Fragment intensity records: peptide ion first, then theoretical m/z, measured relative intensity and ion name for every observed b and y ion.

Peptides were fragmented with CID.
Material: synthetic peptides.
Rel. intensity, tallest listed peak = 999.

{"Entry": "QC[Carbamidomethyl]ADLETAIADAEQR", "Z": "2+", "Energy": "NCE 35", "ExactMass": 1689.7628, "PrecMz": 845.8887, "ms2": [[289.096, 19, "b2+"], [303.178, 77, "y2+"], [360.134, 19, "b3+"], [432.220, 96, "y3+"], [475.161, 19, "b4+"], [503.257, 250, "y4+"], [588.245, 58, "b5+"], [618.284, 615, "y5+"], [689.321, 999, "y6+"], [717.287, 135, "b6+"], [781.859, 58, "y14++"], [802.405, 577, "y7+"], [818.335, 96, "b7+"], [873.442, 307, "y8+"], [889.372, 96, "b8+"], [974.490, 538, "y9+"], [1002.456, 192, "b9+"], [1073.493, 96, "b10+"], [1103.533, 327, "y10+"], [1188.520, 58, "b11+"], [1216.617, 154, "y11+"], [1259.557, 58, "b12+"], [1331.644, 38, "y12+"], [1388.600, 38, "b13+"], [1402.681, 77, "y13+"]]}

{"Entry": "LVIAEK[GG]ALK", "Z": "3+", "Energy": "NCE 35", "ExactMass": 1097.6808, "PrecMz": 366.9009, "ms2": [[147.113, 30, "y1+"], [213.160, 220, "b2+"], [260.197, 30, "y2+"], [287.190, 10, "y4++"], [326.244, 10, "b3+"], [331.234, 20, "y3+"], [351.711, 40, "y5++"], [387.229, 90, "y6++"], [443.771, 999, "y7++"], [493.306, 210, "y8++"], [526.324, 10, "b5+"], [573.372, 10, "y4+"], [702.414, 40, "y5+"], [773.452, 10, "y6+"]]}

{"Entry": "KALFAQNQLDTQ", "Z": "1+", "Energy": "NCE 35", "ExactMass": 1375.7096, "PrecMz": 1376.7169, "ms2": [[460.292, 20, "b4+"], [531.329, 40, "b5+"], [604.294, 10, "y5+"], [659.388, 90, "b6+"], [718.337, 20, "y6+"], [773.430, 80, "b7+"], [846.395, 30, "y7+"], [901.489, 180, "b8+"], [917.432, 40, "y8+"], [1014.573, 360, "b9+"], [1064.501, 30, "y9+"], [1129.600, 999, "b10+"], [1177.585, 50, "y10+"], [1230.648, 529, "b11+"], [1248.622, 60, "y11+"]]}

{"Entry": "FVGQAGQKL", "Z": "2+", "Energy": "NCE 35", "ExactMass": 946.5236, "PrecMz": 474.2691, "ms2": [[247.144, 320, "b2+"], [258.661, 10, "y5++"], [260.197, 80, "y2+"], [304.166, 30, "b3+"], [351.201, 40, "y7++"], [388.255, 10, "y3+"], [400.735, 100, "y8++"], [408.722, 430, "b8++"], [432.224, 120, "b4+"], [445.277, 410, "y4+"], [503.261, 70, "b5+"], [516.314, 150, "y5+"], [560.283, 20, "b6+"], [644.373, 40, "y6+"], [688.341, 120, "b7+"], [701.394, 999, "y7+"], [800.462, 40, "y8+"], [816.436, 130, "b8+"]]}

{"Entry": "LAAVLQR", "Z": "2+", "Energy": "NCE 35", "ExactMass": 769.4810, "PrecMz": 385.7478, "ms2": [[175.119, 40, "y1+"], [185.128, 440, "b2+"], [256.166, 140, "b3+"], [293.687, 60, "y5++"], [303.178, 110, "y2+"], [329.206, 130, "y6++"], [355.234, 250, "b4+"], [416.262, 490, "y3+"], [468.318, 80, "b5+"], [515.330, 220, "y4+"], [586.367, 999, "y5+"], [596.377, 40, "b6+"], [657.404, 130, "y6+"]]}

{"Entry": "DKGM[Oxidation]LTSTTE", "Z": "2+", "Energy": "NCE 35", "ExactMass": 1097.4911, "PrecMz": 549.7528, "ms2": [[244.129, 60, "b2+"], [249.108, 380, "y2+"], [301.151, 20, "b3+"], [350.156, 110, "y3+"], [375.179, 40, "b7++"], [425.702, 30, "b8++"], [437.188, 440, "y4+"], [448.186, 330, "b4+"], [476.226, 400, "b9++"], [492.239, 450, "y9++"], [538.235, 619, "y5+"], [561.270, 639, "b5+"], [651.320, 330, "y6+"], [662.318, 999, "b6+"], [749.350, 250, "b7+"], [798.355, 30, "y7+"], [850.398, 529, "b8+"], [855.376, 230, "y8+"], [951.445, 679, "b9+"]]}